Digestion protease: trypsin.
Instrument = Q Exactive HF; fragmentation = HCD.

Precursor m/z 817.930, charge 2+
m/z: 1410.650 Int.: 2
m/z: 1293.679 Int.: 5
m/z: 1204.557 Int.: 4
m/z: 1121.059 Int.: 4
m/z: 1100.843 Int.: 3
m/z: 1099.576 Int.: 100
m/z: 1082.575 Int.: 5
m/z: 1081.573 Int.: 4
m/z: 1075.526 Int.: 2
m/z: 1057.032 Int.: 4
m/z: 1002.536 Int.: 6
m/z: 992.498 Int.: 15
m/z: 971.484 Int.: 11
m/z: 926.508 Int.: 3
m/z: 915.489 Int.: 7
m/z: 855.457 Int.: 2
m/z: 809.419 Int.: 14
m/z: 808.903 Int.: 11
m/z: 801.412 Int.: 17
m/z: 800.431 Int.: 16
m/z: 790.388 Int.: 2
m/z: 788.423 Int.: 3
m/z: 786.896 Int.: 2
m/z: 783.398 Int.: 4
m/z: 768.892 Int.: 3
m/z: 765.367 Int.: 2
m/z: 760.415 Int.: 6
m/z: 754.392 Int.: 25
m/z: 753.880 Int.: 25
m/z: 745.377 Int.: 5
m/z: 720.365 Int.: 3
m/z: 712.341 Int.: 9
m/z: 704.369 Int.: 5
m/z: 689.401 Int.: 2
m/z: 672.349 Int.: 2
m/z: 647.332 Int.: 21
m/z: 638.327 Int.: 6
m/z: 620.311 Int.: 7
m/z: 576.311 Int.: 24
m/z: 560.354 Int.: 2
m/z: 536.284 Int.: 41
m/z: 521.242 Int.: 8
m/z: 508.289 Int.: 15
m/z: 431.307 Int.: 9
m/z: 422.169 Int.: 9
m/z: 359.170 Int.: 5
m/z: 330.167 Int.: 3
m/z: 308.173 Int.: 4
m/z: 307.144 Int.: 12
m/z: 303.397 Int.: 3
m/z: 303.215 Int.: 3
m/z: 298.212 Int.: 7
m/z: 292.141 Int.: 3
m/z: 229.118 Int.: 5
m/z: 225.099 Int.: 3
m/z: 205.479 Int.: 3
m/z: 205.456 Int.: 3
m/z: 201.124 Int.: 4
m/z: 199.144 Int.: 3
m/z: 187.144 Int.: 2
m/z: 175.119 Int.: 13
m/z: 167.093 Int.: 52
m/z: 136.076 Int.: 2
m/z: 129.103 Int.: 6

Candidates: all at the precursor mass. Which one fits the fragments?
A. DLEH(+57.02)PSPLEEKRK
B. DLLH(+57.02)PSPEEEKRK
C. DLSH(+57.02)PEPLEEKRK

Pick B, DLLH(+57.02)PSPEEEKRK.

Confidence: highly likely, 90%
Identified fragments: 303.22: y2, 431.31: y3, 560.35: y4, 689.40: y5, 915.49: y7, 1002.54: y8, 1099.58: y9, 1293.68: y10, 647.33: y10^2, 760.42: y12^2, 229.12: b2, 536.28: b4, 720.37: b6, 1075.53: b9, 1204.56: b10, 129.10: y1-H2O, 800.43: y6-H2O, 801.41: y6-NH3, 1081.57: y9-H2O, 638.33: y10-H2O^2, 201.12: a2, 508.29: a4, 809.42: prec-NH3^2, 292.14: H(+57.02)P internal, 308.17: LH(+57.02) internal, 1082.58: y9-H2O 13C